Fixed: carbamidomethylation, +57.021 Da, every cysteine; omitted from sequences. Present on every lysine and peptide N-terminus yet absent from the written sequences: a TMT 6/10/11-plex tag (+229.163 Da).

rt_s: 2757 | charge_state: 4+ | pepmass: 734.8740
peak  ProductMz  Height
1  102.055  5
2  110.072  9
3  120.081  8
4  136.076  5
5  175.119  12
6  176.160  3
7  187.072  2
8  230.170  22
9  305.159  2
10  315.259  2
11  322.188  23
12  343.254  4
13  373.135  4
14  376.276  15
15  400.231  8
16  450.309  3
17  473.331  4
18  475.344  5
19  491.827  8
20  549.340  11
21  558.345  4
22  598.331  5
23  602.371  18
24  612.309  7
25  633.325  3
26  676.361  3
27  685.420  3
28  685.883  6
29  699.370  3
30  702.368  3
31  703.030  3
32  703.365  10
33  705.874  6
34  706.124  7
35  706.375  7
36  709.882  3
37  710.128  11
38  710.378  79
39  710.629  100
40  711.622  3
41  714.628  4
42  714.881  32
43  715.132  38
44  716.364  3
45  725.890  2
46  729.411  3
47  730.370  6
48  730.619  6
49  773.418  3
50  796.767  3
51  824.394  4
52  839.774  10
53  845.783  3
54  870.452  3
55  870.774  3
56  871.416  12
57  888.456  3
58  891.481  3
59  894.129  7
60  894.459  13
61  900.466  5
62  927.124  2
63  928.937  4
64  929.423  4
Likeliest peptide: IQAKT[+79.9663]DSEEKEEQMAEFR
ID confidence: high
Chemical formula: C114[13C]12H206N28[15N]3O44PS
Theoretical neutral mass: 2935.4607 Da
Precursor mass error: +2.1 ppm
Share of listed intensity explained: 53%
Backbone bonds with an ion: 8 of 17
Source protein: Tryptophan 2,3-dioxygenase (Tdo2, P48776)
Position in protein: 241-258
Order not fixed by the main ion series: Q2-K4, S7-E8, E9-E11, E12-E16
Matched peaks:
- 175.12: y(1)
- 322.19: y(2)
- 871.42: y(12)(2+)
- 928.94: y(13)(2+)
- 343.25: b(1)
- 450.31: b(4)(2+)
- 598.33: b(6)(2+)
- 706.38: b(8)(2+)
- 676.36: b(11)(3+)
- 305.16: y(2)-17
- 491.83: b(5)-98(2+)
- 549.34: b(6)-98(2+)
- 633.33: b(7)-17(2+)
- 315.26: a(1)
- 710.38: precursor-98(4+)
- 730.37: precursor-18(4+)
- 730.62: precursor-17(4+)
- 102.06: immonium E
- 120.08: immonium F
- 230.17: cleaved tag
- 710.63: precursor-98(4+) M+1

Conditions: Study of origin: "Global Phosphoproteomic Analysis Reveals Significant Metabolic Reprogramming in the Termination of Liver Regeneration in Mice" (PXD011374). This sample is of Mus musculus origin. Experimental condition: material: liver; extract: phosphopeptides (IMAC enrichment). Digest: trypsin. Precursors were fragmented using HCD; instrument: Q Exactive Plus.